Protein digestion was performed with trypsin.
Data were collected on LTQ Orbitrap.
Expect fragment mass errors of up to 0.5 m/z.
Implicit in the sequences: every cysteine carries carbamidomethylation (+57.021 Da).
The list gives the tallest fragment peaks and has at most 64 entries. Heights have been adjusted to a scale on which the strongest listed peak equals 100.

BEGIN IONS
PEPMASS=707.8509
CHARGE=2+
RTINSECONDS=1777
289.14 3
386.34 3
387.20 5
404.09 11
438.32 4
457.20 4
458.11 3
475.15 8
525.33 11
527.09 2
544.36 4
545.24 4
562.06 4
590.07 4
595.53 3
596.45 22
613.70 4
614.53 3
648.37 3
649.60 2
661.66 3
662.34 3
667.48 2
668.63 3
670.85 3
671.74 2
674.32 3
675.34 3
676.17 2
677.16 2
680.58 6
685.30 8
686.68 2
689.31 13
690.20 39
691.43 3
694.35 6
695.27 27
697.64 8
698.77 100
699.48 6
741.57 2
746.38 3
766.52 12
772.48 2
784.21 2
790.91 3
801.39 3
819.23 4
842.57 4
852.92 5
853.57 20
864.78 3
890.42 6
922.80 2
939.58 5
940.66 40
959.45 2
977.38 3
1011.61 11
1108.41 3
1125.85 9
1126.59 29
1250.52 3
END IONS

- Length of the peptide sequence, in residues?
  The peptide is 14 residues long.

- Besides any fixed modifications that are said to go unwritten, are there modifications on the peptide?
  Yes. Modification entry: a heavy SILAC label on K14.

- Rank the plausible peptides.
  CQDASSAVASTALK[+6.0201]
Posterior probability: 0.99

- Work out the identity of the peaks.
  b2 (289.14) | b3-NH3 (387.20) | b3 (404.09) | y4 (438.32) | b4-H2O (457.20) | b4 (475.15) | y5 (525.33) | b5-H2O (544.36) | y6 (596.45) | parent-H2O++ (698.77) | y8 (766.52) | b8-H2O (801.39) | y9 (853.57) | b9 (890.42) | y10 (940.66) | b10-H2O (959.45) | b10 (977.38) | y11 (1011.61) | y12 (1126.59)

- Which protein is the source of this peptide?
  Serine/threonine-protein kinase TOR2 (TOR2, P32600), residues 769 to 782.